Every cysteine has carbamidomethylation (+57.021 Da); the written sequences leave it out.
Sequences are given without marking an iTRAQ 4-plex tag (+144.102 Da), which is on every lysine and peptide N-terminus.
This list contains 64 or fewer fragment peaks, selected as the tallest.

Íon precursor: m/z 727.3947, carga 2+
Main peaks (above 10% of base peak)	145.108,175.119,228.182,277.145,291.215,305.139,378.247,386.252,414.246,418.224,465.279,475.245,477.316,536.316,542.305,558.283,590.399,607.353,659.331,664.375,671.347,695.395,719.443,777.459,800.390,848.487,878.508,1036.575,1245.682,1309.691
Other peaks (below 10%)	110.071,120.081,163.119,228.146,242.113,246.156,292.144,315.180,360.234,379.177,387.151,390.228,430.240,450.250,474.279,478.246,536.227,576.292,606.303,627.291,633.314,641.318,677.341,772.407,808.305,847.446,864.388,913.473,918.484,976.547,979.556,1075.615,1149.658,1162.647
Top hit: CIGTTLGAASSK 0.90
Mods: only the fixed ones | Formula: C55[13C]6H108N16[15N]2O20S | Intensity explained: 61% | Backbone bonds with an ion: 11 of 11 | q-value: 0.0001 | Taxon: Mus musculus | Neutral mass: 1452.775 Da | Stretches of unproven order: none
Matched peaks:
378.25,y2
305.14,b1
291.22,y1
664.38,y6
277.15,a1
145.11,tag ion
465.28,y3
536.32,y4
558.28,b4-H2O
1036.58,y10
777.46,y7
659.33,b5-H2O
878.51,y8
475.25,b3
607.35,y5
418.22,b2
576.29,b4
677.34,b5
1149.66,y11
847.45,b7
390.23,a2
772.41,b6-H2O
360.23,y2-H2O
979.56,y9
918.48,b8

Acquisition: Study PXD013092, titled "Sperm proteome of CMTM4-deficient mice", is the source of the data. Organism of origin: Mus musculus. The peptides come from proteins digested with trypsin. Measurements were performed with Q Exactive as the instrument.